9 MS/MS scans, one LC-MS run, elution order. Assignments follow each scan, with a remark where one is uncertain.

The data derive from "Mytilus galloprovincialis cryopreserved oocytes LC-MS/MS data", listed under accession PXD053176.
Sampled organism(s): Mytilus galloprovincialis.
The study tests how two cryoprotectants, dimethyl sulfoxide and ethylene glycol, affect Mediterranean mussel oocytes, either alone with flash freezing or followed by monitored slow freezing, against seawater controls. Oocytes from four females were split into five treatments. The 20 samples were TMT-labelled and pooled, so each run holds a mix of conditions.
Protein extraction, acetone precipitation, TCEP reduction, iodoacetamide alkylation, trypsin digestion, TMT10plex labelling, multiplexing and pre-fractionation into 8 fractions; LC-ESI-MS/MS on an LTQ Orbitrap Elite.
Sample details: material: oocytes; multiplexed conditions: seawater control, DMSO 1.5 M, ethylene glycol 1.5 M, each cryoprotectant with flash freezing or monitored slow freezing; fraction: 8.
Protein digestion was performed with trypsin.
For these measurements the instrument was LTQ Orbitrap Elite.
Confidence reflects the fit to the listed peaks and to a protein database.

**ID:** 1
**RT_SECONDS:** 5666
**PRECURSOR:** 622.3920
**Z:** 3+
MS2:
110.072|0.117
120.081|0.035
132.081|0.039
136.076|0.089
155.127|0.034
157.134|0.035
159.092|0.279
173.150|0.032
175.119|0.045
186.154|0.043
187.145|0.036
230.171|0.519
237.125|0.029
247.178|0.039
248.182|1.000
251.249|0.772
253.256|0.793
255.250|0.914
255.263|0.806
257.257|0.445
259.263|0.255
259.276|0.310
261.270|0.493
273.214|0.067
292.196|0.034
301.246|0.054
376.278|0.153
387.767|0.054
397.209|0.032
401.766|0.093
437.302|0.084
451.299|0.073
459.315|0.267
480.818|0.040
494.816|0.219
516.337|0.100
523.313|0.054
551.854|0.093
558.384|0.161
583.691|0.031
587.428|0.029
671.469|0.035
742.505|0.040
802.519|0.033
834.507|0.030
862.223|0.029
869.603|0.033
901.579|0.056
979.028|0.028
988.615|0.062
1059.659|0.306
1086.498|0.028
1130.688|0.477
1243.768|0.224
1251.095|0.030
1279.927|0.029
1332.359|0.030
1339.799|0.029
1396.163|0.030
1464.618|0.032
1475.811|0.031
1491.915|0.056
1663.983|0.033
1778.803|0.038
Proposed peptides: {"(tmt)-K(tmt)QSVSAALVM(ox)K(tmt)": "very high, 99%"}
Monoisotopic mass: 1864.1424 Da | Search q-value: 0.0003 | Residues whose order the peaks leave open: Q2-S3
Identified fragments:
y1 +K(tmt): 376.278
y2 +M(ox): 523.313
b1 +(tmt)-K(tmt): 587.428
b3 +QS: 802.519
b3^2: 401.766
b4 +V: 901.579
b4^2: 451.299
b5 +S: 988.615
b5^2: 494.816
b6 +A: 1059.659
b7 +A: 1130.688
b8 +L: 1243.768
y2-CH4SO: 459.315
y3-CH4SO: 558.384
y4-CH4SO: 671.469
y5-CH4SO: 742.505
tag ion: 230.171

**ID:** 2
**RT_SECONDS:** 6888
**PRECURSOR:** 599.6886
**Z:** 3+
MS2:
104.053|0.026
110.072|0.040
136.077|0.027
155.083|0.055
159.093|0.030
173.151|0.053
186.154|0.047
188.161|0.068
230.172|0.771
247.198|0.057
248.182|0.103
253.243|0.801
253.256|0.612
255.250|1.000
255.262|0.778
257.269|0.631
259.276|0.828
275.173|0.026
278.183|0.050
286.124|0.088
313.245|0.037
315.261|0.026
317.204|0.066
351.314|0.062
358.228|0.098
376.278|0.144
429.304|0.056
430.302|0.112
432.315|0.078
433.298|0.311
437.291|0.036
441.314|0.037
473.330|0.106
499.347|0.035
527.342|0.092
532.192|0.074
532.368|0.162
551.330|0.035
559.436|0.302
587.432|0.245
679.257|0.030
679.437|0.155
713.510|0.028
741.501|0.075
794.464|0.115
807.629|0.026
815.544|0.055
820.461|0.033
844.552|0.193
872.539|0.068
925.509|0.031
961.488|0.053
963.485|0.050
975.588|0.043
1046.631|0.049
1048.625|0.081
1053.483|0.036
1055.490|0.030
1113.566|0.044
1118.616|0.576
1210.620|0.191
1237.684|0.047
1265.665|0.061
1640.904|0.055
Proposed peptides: {"(tmt)-K(tmt)PGMMDFVGK(tmt)": "very high, 99%"}
Monoisotopic mass: 1796.0297 Da | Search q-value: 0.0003 | Protein match: Peroxisomal 3,2-trans-enoyl-CoA isomerase (MGAL_10B014158, A0A8B6FNX0) | Residues whose order the peaks leave open: none
Identified fragments:
y1 +K(tmt): 376.278
y2 +G: 433.298
y3 +V: 532.368
y4 +F: 679.437
y5 +D: 794.464
y6 +M: 925.509
y8 +GM: 1113.566
y9 +P: 1210.620
b1 +(tmt)-K(tmt): 587.432
b3 +PG: 741.501
b4 +M: 872.539
b6 +MD: 1118.616
a1: 559.436
a3: 713.510
a4: 844.552
internal PGM: 286.124
internal PGMMD: 532.192
internal PGMMDF: 679.257
immonium M: 104.053
tag ion: 230.172

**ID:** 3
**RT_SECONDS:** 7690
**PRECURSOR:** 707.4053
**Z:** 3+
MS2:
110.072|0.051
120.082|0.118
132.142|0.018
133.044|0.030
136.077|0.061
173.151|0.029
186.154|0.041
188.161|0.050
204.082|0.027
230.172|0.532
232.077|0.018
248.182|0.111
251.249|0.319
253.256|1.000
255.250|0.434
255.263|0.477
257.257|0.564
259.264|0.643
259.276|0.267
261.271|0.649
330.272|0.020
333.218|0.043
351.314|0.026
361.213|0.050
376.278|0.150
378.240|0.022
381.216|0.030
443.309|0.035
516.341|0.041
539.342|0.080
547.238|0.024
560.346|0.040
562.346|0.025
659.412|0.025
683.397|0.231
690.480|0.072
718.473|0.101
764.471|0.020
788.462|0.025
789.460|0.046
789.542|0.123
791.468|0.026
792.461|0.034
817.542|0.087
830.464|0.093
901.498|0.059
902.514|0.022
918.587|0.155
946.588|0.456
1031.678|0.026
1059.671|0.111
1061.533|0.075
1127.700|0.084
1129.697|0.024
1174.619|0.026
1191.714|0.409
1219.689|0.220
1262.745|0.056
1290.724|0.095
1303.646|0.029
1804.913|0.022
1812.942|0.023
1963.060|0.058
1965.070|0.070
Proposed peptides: {"(tmt)-MK(tmt)VELC(cam)AFSGYK(tmt)": "very high, 99%"}
Monoisotopic mass: 2119.1778 Da | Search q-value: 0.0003 | Protein match: Large ribosomal subunit protein eL24 (MGAL_10B009541, A0A8B6C757) | Residues whose order the peaks leave open: S9-G10
Identified fragments:
y1 +K(tmt): 376.278
y2 +Y: 539.342
y4 +SG: 683.397
y5 +F: 830.464
y6 +A: 901.498
y7 +C(cam): 1061.533
y8 +L: 1174.619
b1 +(tmt)-M: 361.213
b2 +K(tmt): 718.473
b3 +V: 817.542
b4 +E: 946.588
b5 +L: 1059.671
a1: 333.218
a2: 690.480
a3: 789.542
a4: 918.587
a5: 1031.678
immonium F: 120.082
immonium C(cam): 133.044
immonium Y: 136.077
tag ion: 230.172

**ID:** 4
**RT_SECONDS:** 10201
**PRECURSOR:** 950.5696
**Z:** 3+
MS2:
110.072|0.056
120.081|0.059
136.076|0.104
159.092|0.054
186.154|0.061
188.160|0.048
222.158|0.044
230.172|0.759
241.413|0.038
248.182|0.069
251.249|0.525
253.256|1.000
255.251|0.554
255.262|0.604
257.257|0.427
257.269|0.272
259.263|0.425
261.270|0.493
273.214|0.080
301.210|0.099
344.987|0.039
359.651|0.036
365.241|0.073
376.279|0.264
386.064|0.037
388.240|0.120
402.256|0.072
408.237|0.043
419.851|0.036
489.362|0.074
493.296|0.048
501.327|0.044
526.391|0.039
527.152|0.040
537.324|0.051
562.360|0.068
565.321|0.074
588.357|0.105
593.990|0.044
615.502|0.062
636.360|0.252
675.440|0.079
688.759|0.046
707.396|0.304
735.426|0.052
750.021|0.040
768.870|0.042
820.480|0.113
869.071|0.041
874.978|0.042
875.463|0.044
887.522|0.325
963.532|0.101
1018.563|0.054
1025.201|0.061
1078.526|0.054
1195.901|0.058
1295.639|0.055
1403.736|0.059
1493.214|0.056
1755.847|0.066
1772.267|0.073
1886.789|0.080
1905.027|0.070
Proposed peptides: {"(tmt)-ASLSFIDK(tmt)PEVQFNLNVLK(tmt)": "high, 90%"}
Monoisotopic mass: 2848.6671 Da | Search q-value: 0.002 | Protein match: Uncharacterized protein (MGAL_10B042898, A0A8B6G341) | Residues whose order the peaks leave open: I6-D7, K8-Q12, F13-V17
Identified fragments:
y1 +K(tmt): 376.279
y2 +L: 489.362
b1 +(tmt)-A: 301.210
b2 +S: 388.240
b3 +L: 501.327
b4 +S: 588.357
b5 +F: 735.426
b7 +ID: 963.532
b12^2: 887.522
a1: 273.214
immonium F: 120.081
tag ion: 230.172

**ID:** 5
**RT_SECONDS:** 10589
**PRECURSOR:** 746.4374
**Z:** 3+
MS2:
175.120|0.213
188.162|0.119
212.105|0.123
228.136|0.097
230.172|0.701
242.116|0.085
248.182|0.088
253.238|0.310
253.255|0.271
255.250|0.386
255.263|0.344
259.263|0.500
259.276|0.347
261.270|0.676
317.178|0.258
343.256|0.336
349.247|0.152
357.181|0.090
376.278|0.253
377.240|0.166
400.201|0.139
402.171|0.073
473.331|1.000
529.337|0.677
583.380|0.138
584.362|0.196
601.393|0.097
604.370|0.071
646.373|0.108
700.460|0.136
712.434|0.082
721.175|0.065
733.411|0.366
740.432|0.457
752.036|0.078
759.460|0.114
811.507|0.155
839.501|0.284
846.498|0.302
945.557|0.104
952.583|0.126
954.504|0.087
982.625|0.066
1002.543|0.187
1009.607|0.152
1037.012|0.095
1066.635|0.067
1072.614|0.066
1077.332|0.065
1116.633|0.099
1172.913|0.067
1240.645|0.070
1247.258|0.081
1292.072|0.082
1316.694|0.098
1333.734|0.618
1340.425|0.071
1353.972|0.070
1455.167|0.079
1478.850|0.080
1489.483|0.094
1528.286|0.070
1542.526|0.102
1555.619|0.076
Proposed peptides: {"(tmt)-LWPNVLGTPSGWVQPK(tmt)": "very high, 99%"}
Monoisotopic mass: 2236.2774 Da | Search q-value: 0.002 | Residues whose order the peaks leave open: P3-N4, T8-W12
Identified fragments:
y1 +K(tmt): 376.278
y2 +P: 473.331
y3 +Q: 601.393
y4 +V: 700.460
b1 +(tmt)-L: 343.256
b2 +W: 529.337
b4 +PN: 740.432
b5 +V: 839.501
b6 +L: 952.583
b7 +G: 1009.607
y3-H2O: 583.380
y3-NH3: 584.362
a4: 712.434
a5: 811.507
internal PSG: 242.116
tag ion: 230.172

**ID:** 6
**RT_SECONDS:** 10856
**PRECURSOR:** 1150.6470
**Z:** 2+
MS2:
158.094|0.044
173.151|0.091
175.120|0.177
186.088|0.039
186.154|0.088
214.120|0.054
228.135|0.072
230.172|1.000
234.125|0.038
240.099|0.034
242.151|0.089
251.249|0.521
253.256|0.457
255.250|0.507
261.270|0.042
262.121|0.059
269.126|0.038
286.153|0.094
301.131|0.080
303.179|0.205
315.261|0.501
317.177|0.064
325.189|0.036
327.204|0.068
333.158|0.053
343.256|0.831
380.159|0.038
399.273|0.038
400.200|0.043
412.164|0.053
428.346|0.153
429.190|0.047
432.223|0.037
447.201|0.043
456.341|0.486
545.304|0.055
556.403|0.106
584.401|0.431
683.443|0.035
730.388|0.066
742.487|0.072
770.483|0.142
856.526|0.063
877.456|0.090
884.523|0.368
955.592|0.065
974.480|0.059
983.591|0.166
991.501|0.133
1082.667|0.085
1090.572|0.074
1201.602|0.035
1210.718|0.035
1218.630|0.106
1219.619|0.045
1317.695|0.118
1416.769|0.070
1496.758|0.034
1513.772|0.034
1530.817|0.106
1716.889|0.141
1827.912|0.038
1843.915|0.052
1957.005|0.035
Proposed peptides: {"(tmt)-LIQWNVVQVNFGQLEQR": "very high, 99%"}
Monoisotopic mass: 2299.2640 Da | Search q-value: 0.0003 | Protein match: Hemicentin (MGAL_10B080493, A0A8B6D6P0) | Residues whose order the peaks leave open: G12-Q13
Identified fragments:
y1 +R: 175.120
y2 +Q: 303.179
y3 +E: 432.223
y4 +L: 545.304
y6 +GQ: 730.388
y7 +F: 877.456
y8 +N: 991.501
y9 +V: 1090.572
y10 +Q: 1218.630
y11 +V: 1317.695
y12 +V: 1416.769
y13 +N: 1530.817
y14 +W: 1716.889
b1 +(tmt)-L: 343.256
b2 +I: 456.341
b3 +Q: 584.401
b4 +W: 770.483
b5 +N: 884.523
b6 +V: 983.591
b7 +V: 1082.667
b8 +Q: 1210.718
y1-NH3: 158.094
y2-NH3: 286.153
y8-NH3: 974.480
y10-NH3: 1201.602
y13-NH3: 1513.772
y15-NH3: 1827.912
a1: 315.261
a2: 428.346
a3: 556.403
a4: 742.487
a5: 856.526
a6: 955.592
internal GQ: 186.088
internal NV: 214.120
internal VQ: 228.135
internal NF-CO: 234.125
internal IQ: 242.151
internal NF: 262.121
internal WN: 301.131
internal VVQ: 327.204
internal FGQ: 333.158
internal WNV: 400.200
internal QWN: 429.190
internal NFGQ: 447.201
tag ion: 230.172

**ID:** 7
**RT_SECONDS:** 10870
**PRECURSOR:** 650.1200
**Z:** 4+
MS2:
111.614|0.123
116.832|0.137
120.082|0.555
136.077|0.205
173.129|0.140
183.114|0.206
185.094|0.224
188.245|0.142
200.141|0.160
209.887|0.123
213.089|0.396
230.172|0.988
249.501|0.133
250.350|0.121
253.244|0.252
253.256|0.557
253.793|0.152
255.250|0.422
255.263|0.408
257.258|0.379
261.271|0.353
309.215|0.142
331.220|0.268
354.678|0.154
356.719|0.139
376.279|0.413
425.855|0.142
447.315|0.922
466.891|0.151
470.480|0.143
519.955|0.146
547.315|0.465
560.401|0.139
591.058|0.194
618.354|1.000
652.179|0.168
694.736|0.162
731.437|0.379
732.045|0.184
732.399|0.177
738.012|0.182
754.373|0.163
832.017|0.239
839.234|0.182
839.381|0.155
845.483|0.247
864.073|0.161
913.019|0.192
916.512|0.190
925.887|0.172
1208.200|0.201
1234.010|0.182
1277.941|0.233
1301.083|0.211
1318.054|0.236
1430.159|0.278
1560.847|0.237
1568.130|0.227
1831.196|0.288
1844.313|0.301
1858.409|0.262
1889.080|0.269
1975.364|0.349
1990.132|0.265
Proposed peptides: {"(tmt)-MSVAINAFTVTAYPDINIAK(tmt)": "high, 90%"}
Monoisotopic mass: 2596.4340 Da | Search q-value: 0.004 | Protein match: Vitellogenin (MGAL_10B083961, A0A8B6F3S5) | Residues whose order the peaks leave open: M1-V3, F8-N17
Identified fragments:
y1 +K(tmt): 376.279
y2 +A: 447.315
y3 +I: 560.401
b3 +(tmt)-MSV: 547.315
b4 +A: 618.354
b5 +I: 731.437
b6 +N: 845.483
b7 +A: 916.512
immonium F: 120.082
immonium Y: 136.077
tag ion: 230.172

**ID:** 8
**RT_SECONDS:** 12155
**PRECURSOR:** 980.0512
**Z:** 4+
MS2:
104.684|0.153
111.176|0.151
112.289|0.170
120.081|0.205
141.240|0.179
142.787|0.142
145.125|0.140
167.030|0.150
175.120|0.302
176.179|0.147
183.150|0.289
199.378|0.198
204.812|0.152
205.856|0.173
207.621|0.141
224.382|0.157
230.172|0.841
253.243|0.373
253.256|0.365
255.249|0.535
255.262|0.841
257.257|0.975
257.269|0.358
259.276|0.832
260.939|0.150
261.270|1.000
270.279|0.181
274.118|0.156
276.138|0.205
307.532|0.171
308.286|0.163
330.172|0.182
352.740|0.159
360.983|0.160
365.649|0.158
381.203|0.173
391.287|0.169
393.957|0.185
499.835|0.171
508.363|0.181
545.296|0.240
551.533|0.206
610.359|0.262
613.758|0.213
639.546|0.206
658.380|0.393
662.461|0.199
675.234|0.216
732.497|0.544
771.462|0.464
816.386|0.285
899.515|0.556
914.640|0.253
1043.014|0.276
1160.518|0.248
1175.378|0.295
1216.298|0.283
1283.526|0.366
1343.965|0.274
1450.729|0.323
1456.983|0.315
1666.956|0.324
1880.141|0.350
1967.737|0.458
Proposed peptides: {"(tmt)-WELLQQMNVGTRPINLEPIFQGYIDSLK(tmt)R": "low, 60%"}
Identified fragments:
y1 +R: 175.120
y4 +SLK(tmt): 732.497
b2 +(tmt)-WE: 545.296
b3 +L: 658.380
b4 +L: 771.462
b5 +Q: 899.515
immonium F: 120.081
tag ion: 230.172

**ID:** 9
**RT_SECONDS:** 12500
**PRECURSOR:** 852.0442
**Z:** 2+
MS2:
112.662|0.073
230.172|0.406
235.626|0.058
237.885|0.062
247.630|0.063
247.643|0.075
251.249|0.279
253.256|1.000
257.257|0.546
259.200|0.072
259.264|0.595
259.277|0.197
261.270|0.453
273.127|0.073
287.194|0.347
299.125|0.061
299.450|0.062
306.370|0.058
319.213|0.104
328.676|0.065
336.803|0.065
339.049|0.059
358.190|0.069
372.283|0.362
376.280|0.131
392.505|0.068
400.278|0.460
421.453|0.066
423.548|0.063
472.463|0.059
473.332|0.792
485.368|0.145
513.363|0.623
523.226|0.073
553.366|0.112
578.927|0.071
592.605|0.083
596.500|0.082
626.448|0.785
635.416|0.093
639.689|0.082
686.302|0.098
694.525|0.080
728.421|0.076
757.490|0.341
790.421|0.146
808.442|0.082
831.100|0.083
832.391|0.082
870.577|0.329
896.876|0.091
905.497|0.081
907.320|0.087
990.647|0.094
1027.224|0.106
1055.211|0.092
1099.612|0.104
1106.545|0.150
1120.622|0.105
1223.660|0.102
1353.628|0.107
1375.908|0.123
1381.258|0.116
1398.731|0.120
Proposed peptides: {"(tmt)-GILLMLFGGVPK(tmt)": "very high, 99%"}
Monoisotopic mass: 1702.0621 Da | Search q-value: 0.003 | Protein match: DNA replication licensing factor MCM6 (MGAL_10B011533, A0A8B6CMK8) | Residues whose order the peaks leave open: F7-V10
Identified fragments:
y1 +K(tmt): 376.280
y2 +P: 473.332
b1 +(tmt)-G: 287.194
b2 +I: 400.278
b3 +L: 513.363
b4 +L: 626.448
b5 +M: 757.490
b6 +L: 870.577
a1: 259.200
a2: 372.283
a3: 485.368
tag ion: 230.172